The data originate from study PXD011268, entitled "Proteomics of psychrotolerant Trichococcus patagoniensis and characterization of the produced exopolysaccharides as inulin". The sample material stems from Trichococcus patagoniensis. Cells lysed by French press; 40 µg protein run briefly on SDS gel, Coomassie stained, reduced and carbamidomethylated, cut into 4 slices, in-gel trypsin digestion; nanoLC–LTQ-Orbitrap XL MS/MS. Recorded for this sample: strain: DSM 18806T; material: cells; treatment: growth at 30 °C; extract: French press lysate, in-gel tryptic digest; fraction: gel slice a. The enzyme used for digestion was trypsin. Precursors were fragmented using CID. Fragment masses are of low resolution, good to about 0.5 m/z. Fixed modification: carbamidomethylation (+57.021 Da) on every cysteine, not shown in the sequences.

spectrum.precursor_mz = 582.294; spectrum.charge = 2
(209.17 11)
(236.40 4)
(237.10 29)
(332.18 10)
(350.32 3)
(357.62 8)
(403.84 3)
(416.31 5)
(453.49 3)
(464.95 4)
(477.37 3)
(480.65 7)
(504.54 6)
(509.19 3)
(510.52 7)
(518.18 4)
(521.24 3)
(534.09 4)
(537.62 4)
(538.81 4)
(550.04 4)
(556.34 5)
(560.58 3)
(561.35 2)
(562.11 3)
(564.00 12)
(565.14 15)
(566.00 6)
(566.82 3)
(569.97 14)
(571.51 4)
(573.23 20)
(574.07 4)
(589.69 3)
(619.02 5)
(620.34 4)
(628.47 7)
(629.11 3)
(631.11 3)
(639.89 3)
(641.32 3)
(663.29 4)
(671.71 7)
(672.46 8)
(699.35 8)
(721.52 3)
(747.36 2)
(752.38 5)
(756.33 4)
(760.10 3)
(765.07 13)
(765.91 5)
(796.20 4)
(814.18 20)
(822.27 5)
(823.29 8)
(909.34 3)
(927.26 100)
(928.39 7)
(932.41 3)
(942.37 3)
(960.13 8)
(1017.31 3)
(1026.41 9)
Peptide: HVIDASHAEGK [very strong, 99%]
Theoretical neutral mass: 1162.5731 Da; Share of listed intensity explained: 49%; Cleavages seen: 6 of 10; Source protein: Phosphoenolpyruvate-protein phosphotransferase (C8U37_10192, A0A2T5IR09); Taxon: Trichococcus patagoniensis; Order taken from the database: A5-E9
Peak annotations: 927.26 = y9 | 237.10 = b2 | 573.23 = precursor-H2O++ | 814.18 = y8 | 209.17 = a2 | 332.18 = b3-H2O | 1026.41 = y10 | 960.13 = b9 | 699.35 = y7 | 928.39 = y9 iso1 | 518.18 = b5-H2O | 796.20 = y8-H2O | 942.37 = b9-H2O | 1017.31 = b10 | 909.34 = y9-H2O